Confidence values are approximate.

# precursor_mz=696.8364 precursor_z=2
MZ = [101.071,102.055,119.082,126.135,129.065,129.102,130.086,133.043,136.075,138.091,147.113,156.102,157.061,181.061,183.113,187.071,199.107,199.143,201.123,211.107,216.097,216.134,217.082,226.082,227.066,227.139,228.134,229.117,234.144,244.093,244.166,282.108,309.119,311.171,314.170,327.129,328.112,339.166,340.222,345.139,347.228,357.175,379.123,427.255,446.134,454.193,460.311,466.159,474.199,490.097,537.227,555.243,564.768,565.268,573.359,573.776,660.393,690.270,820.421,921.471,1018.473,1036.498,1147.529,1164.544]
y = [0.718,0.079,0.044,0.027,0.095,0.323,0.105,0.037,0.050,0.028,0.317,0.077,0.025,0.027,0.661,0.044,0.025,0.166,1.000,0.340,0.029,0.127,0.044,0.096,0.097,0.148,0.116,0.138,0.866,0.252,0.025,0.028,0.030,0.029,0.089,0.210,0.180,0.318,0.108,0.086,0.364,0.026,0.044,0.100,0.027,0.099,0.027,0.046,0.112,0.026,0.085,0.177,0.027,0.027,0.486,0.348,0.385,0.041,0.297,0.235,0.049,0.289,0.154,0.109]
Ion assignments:
y1+: 147.113
y2+: 234.144
y3+: 347.228
y4+: 460.311
y5+: 573.359
y6+: 660.393
y7+: 820.421
y8+: 921.471
y9+: 1036.498
y10+: 1164.544
b2+: 229.117
b3+: 357.175
y1-H2O+: 129.102
y1-NH3+: 130.086
y2-H2O+: 216.134
y9-H2O+: 1018.473
y10-NH3+: 1147.529
y10-H2O++: 573.776
b2-H2O+: 211.107
b3-H2O+: 339.166
b4-H2O+: 454.193
b5-H2O+: 555.243
a1+: 102.055
a2+: 201.123
int(P[Oxidation]I-CO): 199.143
int(QD-CO): 216.097
int(DT): 217.082
int(P[Oxidation]I): 227.139
int(VQ): 228.134
int(QD): 244.093
int(SP[Oxidation]I): 314.170
int(QDT-H2O): 327.129
int(P[Oxidation]II): 340.222
int(QDT): 345.139
int(SP[Oxidation]II): 427.255
int(C[Carbamidomethyl]SP[Oxidation]I): 474.199
imm Q: 101.071
imm C(cam): 133.043
Proposed peptides:
1) EVQDTC[Carbamidomethyl]SP[Oxidation]IISK | good, 90%
Modifications: carbamidomethylation on C6 and oxidation on P8
Chemical formula: C57H97N15O23S
Calculated mass: 1391.6602 Da
From protein: Uncharacterized protein (PANT1444_LOCUS8548, A0A7S0EII7)
Taxon: Phaeocystis antarctica
Observed mass: 1391.658 Da
Residues the ladder does not order: E1-V2

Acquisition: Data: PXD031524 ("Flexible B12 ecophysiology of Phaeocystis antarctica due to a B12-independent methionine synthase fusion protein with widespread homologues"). Biological source: Phaeocystis antarctica. Proteolytic enzyme: trypsin. These spectra were measured on Q Exactive.